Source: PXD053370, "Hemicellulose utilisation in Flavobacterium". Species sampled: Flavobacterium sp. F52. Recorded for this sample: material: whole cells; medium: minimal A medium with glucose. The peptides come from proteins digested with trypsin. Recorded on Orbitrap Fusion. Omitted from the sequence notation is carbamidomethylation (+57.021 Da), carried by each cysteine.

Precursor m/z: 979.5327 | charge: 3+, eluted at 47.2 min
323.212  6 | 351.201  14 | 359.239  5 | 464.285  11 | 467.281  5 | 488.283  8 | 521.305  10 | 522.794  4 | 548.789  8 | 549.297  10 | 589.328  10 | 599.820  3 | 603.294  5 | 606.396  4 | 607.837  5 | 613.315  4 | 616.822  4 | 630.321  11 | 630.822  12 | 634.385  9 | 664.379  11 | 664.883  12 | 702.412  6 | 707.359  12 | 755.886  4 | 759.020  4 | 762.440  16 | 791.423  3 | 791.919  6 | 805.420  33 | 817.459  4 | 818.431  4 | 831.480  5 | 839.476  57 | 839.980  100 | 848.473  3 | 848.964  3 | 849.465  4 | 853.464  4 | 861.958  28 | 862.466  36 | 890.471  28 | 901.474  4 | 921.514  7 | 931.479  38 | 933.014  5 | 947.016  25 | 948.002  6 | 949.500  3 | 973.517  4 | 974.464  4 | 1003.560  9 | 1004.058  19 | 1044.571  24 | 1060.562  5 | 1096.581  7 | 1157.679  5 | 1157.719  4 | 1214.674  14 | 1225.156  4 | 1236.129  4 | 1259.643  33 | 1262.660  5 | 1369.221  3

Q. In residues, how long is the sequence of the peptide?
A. 27 amino acid residues.

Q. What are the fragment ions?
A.
839.980 y16²⁺ isotope
839.476 y16²⁺
931.479 y8
862.466 b16²⁺ isotope
805.420 b15²⁺
1259.643 b11
861.958 b16²⁺
890.471 b17²⁺
947.016 b18²⁺
1044.571 y9
1004.058 b19²⁺ isotope
762.440 y14²⁺
351.201 internal PGPV
1214.674 y11
664.883 y12²⁺ isotope
630.822 b11²⁺ isotope
707.359 b13²⁺
630.321 b11²⁺
664.379 y12²⁺
464.285 internal PGPVL
521.305 internal PGPVLG
589.328 y5
1003.560 b19²⁺
488.283 y4
548.789 b10²⁺
921.514 a9
1096.581 b10
702.412 y6
607.837 y11²⁺
359.239 y3
755.886 b14²⁺
973.517 precursor-H2O³⁺
1225.156 b23²⁺
949.500 b9

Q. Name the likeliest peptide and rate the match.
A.
1. TVLTAHPTQFYPGPVLGIINDLTEAIR (firm, 99%)